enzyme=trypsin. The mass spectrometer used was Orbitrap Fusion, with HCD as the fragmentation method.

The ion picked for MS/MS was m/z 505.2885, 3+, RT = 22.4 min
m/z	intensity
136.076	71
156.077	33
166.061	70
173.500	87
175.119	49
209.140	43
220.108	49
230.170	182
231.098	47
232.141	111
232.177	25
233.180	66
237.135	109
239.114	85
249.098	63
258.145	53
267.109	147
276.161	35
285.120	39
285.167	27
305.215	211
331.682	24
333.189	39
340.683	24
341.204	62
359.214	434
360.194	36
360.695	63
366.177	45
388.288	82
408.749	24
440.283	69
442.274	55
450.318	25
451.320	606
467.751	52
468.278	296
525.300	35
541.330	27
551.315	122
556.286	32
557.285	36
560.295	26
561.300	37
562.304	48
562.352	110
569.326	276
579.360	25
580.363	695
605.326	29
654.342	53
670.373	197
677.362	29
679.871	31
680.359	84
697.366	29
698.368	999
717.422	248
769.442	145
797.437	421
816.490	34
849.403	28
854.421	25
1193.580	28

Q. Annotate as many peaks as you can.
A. {"451.320": "y1", "580.363": "y2", "717.422": "y3", "359.214": "y3++", "816.490": "y4", "408.749": "y4++", "468.278": "b1", "569.326": "b2", "698.368": "b3", "797.437": "b4", "467.751": "b5++", "562.352": "y2-H2O", "551.315": "b2-H2O", "680.359": "b3-H2O", "440.283": "a1", "541.330": "a2", "670.373": "a3", "769.442": "a4", "209.140": "int VH-CO", "231.098": "int TE", "237.135": "int VH", "239.114": "int HE-CO", "249.098": "int HE-H2O", "267.109": "int HE", "366.177": "int EVH", "136.076": "Y immonium", "305.215": "intact tag"}

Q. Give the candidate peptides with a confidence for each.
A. (+304.21)-YTEVHEK(+304.21)
Probability correct: 0.99
Also possible: nothing close

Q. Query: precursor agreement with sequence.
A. The deviation from the calculated m/z of 505.2884 is +0.2 ppm.

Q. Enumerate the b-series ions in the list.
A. b1, b2, b3, b4 and b5.